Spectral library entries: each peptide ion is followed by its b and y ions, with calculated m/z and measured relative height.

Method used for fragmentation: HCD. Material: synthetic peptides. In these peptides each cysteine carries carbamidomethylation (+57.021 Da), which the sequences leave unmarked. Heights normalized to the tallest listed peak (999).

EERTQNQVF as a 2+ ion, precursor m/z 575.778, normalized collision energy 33
BEGIN PEAKS
166.09, int 400 (y1);
259.09, int 30 (b2);
265.15, int 150 (y2);
379.68, int 160 (b6^2);
415.19, int 50 (b3);
443.70, int 260 (b7^2);
493.24, int 70 (b8^2);
516.24, int 50 (b4);
644.30, int 240 (b5);
758.34, int 460 (b6);
886.40, int 999 (b7);
892.46, int 40 (y7);
985.47, int 140 (b8)
END PEAKS

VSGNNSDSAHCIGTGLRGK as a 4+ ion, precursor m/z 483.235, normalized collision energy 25
BEGIN PEAKS
147.11, int 20 (y1);
187.11, int 240 (b2);
316.20, int 20 (y6^2);
344.71, int 40 (y7^2);
419.56, int 50 (y12^3);
457.90, int 30 (y13^3);
481.27, int 40 (y9^2);
486.91, int 50 (y14^3);
524.92, int 80 (y15^3);
530.34, int 80 (y5);
549.80, int 100 (y10^2);
562.94, int 200 (y16^3);
576.27, int 340 (b17^3);
581.94, int 430 (y17^3);
585.31, int 40 (y11^2);
610.96, int 999 (y18^3);
628.83, int 190 (y12^2);
631.39, int 30 (y6);
650.27, int 20 (b13^2);
686.34, int 330 (y13^2);
688.41, int 150 (y7);
729.86, int 430 (y14^2);
786.88, int 370 (y15^2);
801.49, int 40 (y8);
843.90, int 80 (y16^2);
863.90, int 20 (b17^2);
872.41, int 30 (y17^2);
961.52, int 20 (y9)
END PEAKS

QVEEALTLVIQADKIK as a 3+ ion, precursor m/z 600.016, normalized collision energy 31
BEGIN PEAKS
147.11, int 150 (y1);
228.13, int 80 (b2);
260.20, int 80 (y2);
351.71, int 40 (y6^2);
357.18, int 20 (b3);
388.29, int 150 (y3);
408.25, int 170 (y7^2);
457.79, int 130 (y8^2);
486.22, int 20 (b4);
503.32, int 130 (y4);
514.33, int 170 (y9^2);
557.26, int 40 (b5);
564.85, int 300 (y10^2);
574.36, int 380 (y5);
621.40, int 270 (y11^2);
656.91, int 360 (y12^2);
670.34, int 10 (b6);
702.41, int 639 (y6);
721.43, int 290 (y13^2);
771.39, int 80 (b7);
785.96, int 320 (y14^2);
815.50, int 999 (y7);
826.47, int 10 (b15^2);
835.49, int 50 (y15^2);
884.47, int 40 (b8);
914.57, int 579 (y8);
1027.65, int 270 (y9);
1128.70, int 250 (y10);
1241.78, int 30 (y11)
END PEAKS

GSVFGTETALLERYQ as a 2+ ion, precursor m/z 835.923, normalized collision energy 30
BEGIN PEAKS
145.06, int 38 (b2);
147.08, int 192 (y1);
244.13, int 384 (b3);
310.14, int 230 (y2);
391.20, int 77 (b4);
448.22, int 38 (b5);
466.24, int 563 (y3);
549.27, int 26 (b6);
595.28, int 794 (y4);
678.31, int 26 (b7);
708.37, int 986 (y5);
714.36, int 38 (y12^2);
779.36, int 26 (b8);
821.45, int 768 (y6);
850.39, int 26 (b9);
892.49, int 717 (y7);
963.48, int 26 (b10);
993.54, int 897 (y8);
1122.58, int 525 (y9);
1205.60, int 38 (b12);
1223.63, int 371 (y10);
1280.65, int 999 (y11);
1361.71, int 90 (b13);
1427.72, int 333 (y12);
1524.77, int 26 (b14)
END PEAKS

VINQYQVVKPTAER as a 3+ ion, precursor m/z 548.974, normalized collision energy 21
BEGIN PEAKS
213.16, int 150 (b2);
327.20, int 10 (b3);
351.20, int 10 (y6^2);
514.30, int 20 (y9^2);
573.30, int 30 (y5);
595.83, int 70 (y10^2);
659.86, int 70 (y11^2);
716.88, int 999 (y12^2);
773.42, int 80 (y13^2)
END PEAKS

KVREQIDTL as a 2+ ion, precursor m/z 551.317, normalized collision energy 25
BEGIN PEAKS
132.10, int 70 (y1);
233.15, int 360 (y2);
348.18, int 50 (y3);
377.73, int 140 (b6^2);
384.27, int 30 (b3);
435.25, int 869 (b7^2);
461.26, int 10 (y4);
485.77, int 999 (b8^2);
513.31, int 40 (b4);
589.32, int 20 (y5);
641.37, int 90 (b5);
754.46, int 240 (b6);
869.48, int 450 (b7);
874.46, int 100 (y7);
970.53, int 90 (b8);
973.53, int 100 (y8)
END PEAKS

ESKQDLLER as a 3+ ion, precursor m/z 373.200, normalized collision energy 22
BEGIN PEAKS
175.12, int 100 (y1);
209.13, int 90 (y3^2);
265.67, int 20 (y4^2);
304.16, int 529 (y2);
417.25, int 999 (y3);
451.26, int 20 (y7^2);
494.77, int 50 (y8^2);
530.33, int 60 (y4);
588.26, int 60 (b5);
645.36, int 20 (y5);
701.35, int 20 (b6);
773.42, int 10 (y6)
END PEAKS

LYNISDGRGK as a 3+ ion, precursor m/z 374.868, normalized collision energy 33
BEGIN PEAKS
147.11, int 70 (y1);
204.13, int 50 (y2);
209.13, int 60 (y4^2);
266.65, int 20 (y5^2);
277.15, int 60 (b2);
310.16, int 50 (y6^2);
366.70, int 40 (y7^2);
391.20, int 40 (b3);
417.26, int 500 (y4);
423.73, int 20 (y8^2);
532.28, int 260 (y5);
619.32, int 999 (y6);
732.40, int 240 (y7);
846.44, int 90 (y8)
END PEAKS

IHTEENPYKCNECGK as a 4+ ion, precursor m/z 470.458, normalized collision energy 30
BEGIN PEAKS
147.11, int 130 (y1);
204.13, int 100 (y2);
251.15, int 370 (b2);
352.20, int 110 (b3);
364.16, int 230 (y3);
385.84, int 629 (y9^3);
448.19, int 190 (y7^2);
481.24, int 140 (b4);
493.21, int 40 (y4);
529.72, int 320 (y8^2);
578.25, int 999 (y9^2);
607.25, int 120 (y5);
610.28, int 280 (b5);
635.27, int 40 (y10^2);
724.33, int 110 (b6);
767.28, int 300 (y6);
895.38, int 160 (y7);
1058.44, int 40 (y8)
END PEAKS